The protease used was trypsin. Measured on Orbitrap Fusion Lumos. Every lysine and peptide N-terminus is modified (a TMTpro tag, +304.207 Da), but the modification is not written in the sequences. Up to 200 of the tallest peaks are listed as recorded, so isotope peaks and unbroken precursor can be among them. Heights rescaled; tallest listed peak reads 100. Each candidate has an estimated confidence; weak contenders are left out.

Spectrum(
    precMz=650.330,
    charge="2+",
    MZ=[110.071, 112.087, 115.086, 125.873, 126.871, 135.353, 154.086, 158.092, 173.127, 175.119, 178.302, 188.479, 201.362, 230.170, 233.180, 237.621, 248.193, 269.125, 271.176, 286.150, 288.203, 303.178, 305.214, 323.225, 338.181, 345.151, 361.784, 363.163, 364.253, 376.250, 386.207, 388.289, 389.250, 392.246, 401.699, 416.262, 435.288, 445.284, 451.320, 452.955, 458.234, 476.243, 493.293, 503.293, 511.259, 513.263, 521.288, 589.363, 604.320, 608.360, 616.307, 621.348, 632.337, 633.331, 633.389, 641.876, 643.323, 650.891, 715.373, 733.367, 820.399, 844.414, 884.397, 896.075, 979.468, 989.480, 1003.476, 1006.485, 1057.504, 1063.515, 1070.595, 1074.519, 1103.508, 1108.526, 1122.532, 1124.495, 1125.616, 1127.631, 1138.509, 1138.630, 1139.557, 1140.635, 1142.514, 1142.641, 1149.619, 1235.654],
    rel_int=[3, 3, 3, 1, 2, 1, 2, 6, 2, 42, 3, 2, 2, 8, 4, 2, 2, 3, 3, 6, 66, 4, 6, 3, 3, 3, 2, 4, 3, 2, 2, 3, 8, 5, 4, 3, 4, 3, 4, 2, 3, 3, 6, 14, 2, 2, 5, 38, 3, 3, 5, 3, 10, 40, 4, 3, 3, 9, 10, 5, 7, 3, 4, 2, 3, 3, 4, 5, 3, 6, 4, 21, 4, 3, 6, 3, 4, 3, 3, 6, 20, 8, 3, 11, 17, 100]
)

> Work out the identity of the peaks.
imm(R-NH3) at 112.087, y1-NH3 at 158.092, y1 at 175.119, y2-NH3 at 286.150, y2 at 303.178, tag ion at 305.214, a1 at 364.253, b1 at 392.246, y3 at 416.262, a2 at 493.293, y4 at 503.293, b2 at 521.288, y5 at 632.337, y6-CH4SO at 715.373, b4-CH4SO at 733.367, b5-CH4SO at 820.399, y7-CH4SO at 844.414, b5 at 884.397, b6-H2O at 979.468, b7-NH3 at 1108.526

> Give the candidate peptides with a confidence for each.
- SEM[+15.9949]ESLQR - 99%

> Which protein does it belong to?
Rho GTPase-activating protein 35 (Arhgap35, Q91YM2), residues 1290 to 1297.